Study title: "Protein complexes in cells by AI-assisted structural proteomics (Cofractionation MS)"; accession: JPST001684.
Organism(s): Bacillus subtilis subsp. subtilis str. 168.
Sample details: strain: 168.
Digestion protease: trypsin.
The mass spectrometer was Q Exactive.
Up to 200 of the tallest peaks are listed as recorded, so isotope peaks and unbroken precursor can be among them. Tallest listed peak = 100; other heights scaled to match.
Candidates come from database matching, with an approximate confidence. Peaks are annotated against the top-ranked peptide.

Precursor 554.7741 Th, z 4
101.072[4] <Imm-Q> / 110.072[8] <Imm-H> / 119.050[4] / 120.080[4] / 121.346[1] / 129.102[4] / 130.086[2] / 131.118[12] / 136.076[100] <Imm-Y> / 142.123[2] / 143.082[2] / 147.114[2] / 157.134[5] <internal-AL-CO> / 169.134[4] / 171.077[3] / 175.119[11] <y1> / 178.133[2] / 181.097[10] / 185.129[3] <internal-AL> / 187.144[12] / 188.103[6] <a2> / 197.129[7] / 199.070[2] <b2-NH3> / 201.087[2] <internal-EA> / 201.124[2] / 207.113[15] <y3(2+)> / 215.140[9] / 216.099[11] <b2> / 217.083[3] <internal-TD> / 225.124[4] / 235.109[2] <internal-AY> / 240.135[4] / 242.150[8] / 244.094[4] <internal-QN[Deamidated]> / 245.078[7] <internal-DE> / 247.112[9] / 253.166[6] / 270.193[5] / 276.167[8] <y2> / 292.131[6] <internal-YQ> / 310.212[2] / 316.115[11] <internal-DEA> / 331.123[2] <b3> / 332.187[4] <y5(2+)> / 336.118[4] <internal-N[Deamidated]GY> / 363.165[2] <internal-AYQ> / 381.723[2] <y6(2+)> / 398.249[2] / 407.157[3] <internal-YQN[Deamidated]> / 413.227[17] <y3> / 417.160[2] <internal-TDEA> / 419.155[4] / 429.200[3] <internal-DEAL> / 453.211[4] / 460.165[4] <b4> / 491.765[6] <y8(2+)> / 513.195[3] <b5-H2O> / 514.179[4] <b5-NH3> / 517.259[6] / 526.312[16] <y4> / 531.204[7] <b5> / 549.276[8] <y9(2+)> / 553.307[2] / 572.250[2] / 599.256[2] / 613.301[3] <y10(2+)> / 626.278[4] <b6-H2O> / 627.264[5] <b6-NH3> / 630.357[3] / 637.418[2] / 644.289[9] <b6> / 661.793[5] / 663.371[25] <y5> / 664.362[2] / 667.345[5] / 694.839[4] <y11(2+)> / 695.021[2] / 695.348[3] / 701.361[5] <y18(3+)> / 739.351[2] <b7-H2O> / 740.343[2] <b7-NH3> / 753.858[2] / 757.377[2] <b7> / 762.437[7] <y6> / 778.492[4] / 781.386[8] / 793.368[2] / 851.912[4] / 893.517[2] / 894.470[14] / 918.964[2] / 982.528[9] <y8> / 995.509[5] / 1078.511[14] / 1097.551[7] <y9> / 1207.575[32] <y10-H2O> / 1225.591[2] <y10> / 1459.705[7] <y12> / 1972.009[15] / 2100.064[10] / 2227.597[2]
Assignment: NTDEALLAYQN[Deamidated]GYVHLHTR
Estimated probability: 99%
Formula: C97H146N28O32
Calculated monoisotopic mass: 2215.0658 Da
Error: +0.7 ppm
Matched intensity: 63%
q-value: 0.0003
Protein: DNA-directed RNA polymerase subunit beta' (rpoC, P37871)
Measured neutral mass: 2215.067 Da